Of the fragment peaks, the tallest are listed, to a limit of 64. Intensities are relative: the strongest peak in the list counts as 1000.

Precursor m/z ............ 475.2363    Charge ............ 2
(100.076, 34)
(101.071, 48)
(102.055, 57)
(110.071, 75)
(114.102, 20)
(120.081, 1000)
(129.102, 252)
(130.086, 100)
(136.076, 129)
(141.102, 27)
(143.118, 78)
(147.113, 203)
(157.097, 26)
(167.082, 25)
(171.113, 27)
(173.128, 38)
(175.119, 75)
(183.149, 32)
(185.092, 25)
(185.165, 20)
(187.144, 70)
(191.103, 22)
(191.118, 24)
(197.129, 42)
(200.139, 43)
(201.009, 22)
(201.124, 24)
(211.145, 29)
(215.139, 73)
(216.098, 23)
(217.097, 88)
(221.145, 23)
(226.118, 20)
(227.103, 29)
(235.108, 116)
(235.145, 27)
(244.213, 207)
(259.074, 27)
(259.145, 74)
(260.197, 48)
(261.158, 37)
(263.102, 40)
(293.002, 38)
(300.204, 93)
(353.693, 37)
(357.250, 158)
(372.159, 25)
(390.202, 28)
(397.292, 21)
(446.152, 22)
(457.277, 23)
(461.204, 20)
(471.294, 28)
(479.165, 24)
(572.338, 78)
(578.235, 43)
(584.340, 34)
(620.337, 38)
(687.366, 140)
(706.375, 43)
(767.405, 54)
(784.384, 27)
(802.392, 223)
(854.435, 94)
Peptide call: FDDTNPLK (firm)
Molecular formula: C42H64N10O15
Monoisotopic mass: 948.4553 Da
Explained intensity: 54%
Cleavages seen: 7 of 7
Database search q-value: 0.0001
Organism: Entamoeba histolytica
Precursor neutral mass: 948.458 Da
Stretches of unproven order: none
Fragment ions:
ion	m/z
imm. F	120.081
y1-H2O	129.102
y7	802.392
y1	147.113
y3	357.250
y6	687.366
a2	235.108
y1-NH3	130.086
y5	572.338
y2	260.197
b2	263.102
int(PL-CO)	183.149
int(PL)	211.145
y4	471.294
y7-H2O	784.384
int(TN)	216.098
int(DDTN)	446.152

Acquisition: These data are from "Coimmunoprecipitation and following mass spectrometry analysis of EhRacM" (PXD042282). The sample originates from Entamoeba histolytica HM-1:IMSS. Sample conditions: strain: HM-1:IMSS; material: trophozoites; genotype: HA-EhRacM overexpression; treatment: DSP crosslinking; medium: BIS medium; extract: anti-HA co-immunoprecipitation eluate. Protein cleavage by trypsin. Spectra were acquired on Orbitrap Fusion Lumos.